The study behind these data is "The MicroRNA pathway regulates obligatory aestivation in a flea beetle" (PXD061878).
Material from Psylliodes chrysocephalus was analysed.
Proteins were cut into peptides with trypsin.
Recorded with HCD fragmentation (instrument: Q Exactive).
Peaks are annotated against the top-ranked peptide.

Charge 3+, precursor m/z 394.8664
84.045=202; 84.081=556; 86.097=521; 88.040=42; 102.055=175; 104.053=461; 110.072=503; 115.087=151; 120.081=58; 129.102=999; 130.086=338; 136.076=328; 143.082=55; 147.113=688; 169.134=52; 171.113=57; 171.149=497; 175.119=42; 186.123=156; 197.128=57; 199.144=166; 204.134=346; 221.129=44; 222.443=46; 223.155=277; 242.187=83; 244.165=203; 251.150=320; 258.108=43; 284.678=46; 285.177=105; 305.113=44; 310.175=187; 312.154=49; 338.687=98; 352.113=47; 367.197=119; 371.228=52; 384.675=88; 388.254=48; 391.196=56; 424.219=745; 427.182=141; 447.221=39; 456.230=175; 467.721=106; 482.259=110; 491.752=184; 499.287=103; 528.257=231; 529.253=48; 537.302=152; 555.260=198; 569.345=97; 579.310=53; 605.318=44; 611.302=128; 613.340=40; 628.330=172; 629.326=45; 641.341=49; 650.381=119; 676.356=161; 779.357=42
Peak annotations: y(1)-H2O (129.102); y(4) (424.219); y(1) (147.113); imm. K-NH3 (84.081); imm. L/I (86.097); imm. M (104.053); y(1)-NH3 (130.086); imm. Y (136.076); imm. E-H2O (84.045); y(5) (555.260); y(2) (310.175); imm. E (102.055); b(5) (628.330); b(5)-NH3 (611.302); y(3) (367.197); b(4)-NH3 (482.259); b(4) (499.287); b(2) (242.187); b(3) (371.228)
Best candidate: KLEQEMGGYK 99%
PTMs: none
Monoisotopic mass: 1181.5751 Da
Explained intensity: 53%
Bond coverage: 8 of 9
Neutral mass: 1181.577 Da